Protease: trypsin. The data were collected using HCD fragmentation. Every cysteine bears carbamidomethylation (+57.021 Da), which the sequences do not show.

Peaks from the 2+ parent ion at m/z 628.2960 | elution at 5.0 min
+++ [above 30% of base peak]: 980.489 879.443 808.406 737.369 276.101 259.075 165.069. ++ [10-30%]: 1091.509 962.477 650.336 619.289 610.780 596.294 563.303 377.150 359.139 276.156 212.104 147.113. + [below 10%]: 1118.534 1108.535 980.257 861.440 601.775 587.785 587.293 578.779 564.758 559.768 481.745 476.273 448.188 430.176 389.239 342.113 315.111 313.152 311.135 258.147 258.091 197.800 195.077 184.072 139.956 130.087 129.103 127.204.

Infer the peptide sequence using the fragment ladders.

Neutral precursor mass: 1254.577 Da, from m/z 628.2960 at charge 2+.

Reading from the C-terminal end, the y series starts at water plus a proton (19.018):
y1 147.113: +128.095 = K
y2 276.156: +129.043 = E
y3 389.239: +113.083 = L/I
y4 476.273: +87.034 = S
y5 563.303: +87.030 = S
y6 650.336: +87.033 = S
y7 737.369: +87.033 = S
y8 808.406: +71.037 = A
y9 879.443: +71.037 = A
y10 980.489: +101.046 = T
Last y ion to MH+: 275.10 = a gap consistent with M(+15.99) + Q

The b-ion series, read from the N-terminus, with a start of 1.007 (one proton):
b2 276.101: +275.094 = a gap consistent with M(+15.99) + Q
b3 377.150: +101.049 = T
b4 448.188: +71.038 = A

From these steps alone: [gap 275.094]TAASSSSLEK. I and L are not distinguished.

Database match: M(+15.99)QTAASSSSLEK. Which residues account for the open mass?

The gap of 275.094 is M(+15.99)Q, calculated 275.094.
Its calculated mass is 1254.576 Da, and the precursor gives 1254.577.

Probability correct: 0.99
Ions assigned: 129.103 = y1-H2O, 130.087 = y1-NH3, 147.113 = y1, 212.104 = b2-CH4SO, 258.091 = b2-H2O, 258.147 = y2-H2O, 259.075 = b2-NH3, 276.101 = b2, 276.156 = y2, 313.152 = b3-CH4SO, 359.139 = b3-H2O, 377.150 = b3, 389.239 = y3, 430.176 = b4-H2O, 448.188 = b4, 476.273 = y4, 481.745 = y10-H2O 2+, 563.303 = y5, 596.294 = precursor-CH4SO 2+, 619.289 = precursor-H2O 2+, 650.336 = y6, 737.369 = y7, 808.406 = y8, 861.440 = y9-H2O, 879.443 = y9, 962.477 = y10-H2O, 980.489 = y10, 1091.509 = y11-NH3